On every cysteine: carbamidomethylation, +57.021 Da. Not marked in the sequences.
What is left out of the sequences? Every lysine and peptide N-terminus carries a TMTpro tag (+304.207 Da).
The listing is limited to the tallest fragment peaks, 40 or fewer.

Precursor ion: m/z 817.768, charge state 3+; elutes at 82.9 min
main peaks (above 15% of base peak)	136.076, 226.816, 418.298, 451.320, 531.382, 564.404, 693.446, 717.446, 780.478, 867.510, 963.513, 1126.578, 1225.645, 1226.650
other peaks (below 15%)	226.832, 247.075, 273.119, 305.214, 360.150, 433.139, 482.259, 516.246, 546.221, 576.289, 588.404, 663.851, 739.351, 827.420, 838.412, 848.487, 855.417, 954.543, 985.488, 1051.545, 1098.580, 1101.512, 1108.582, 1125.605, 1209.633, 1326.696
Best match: LLGEMDYVTGNSSSELK
Reliability: 99%
Modified residues: only the fixed ones | Chemical formula: C94[13C]14H177N21[15N]4O36S | Calculated monoisotopic mass: 2450.2860 Da | Cleavages seen: 15 of 16 | Protein's organism: Bdellovibrio bacteriovorus | Observed mass: 2450.282 Da
Matched peaks: [(451.320, "y1 +K"), (564.404, "y2 +L"), (693.446, "y3 +E"), (780.478, "y4 +S"), (867.510, "y5 +S"), (954.543, "y6 +S"), (1125.605, "y8 +GN"), (1226.650, "y9 +T"), (418.298, "b1 +L"), (531.382, "b2 +L"), (588.404, "b3 +G"), (717.446, "b4 +E"), (848.487, "b5 +M"), (963.513, "b6 +D"), (1126.578, "b7 +Y"), (1225.645, "b8 +V"), (1326.696, "b9 +T"), (1209.633, "y9-NH3"), (1098.580, "a7"), (247.075, "int. MD"), (273.119, "int. TGN"), (360.150, "int. TGNS"), (433.139, "int. GEMD"), (136.076, "Imm-Y"), (305.214, "tag ion")]

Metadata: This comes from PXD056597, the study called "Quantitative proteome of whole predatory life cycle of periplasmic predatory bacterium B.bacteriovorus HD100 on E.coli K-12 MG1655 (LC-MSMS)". Sample source (organism): Bdellovibrio bacteriovorus HD100. Experimental condition: strain: HD100 and K-12 MG1655; material: cell pellet; genotype: wild type; medium: Ca/HEPES buffer. Proteolytic enzyme: trypsin. What were the spectra measured on? Orbitrap Fusion Lumos.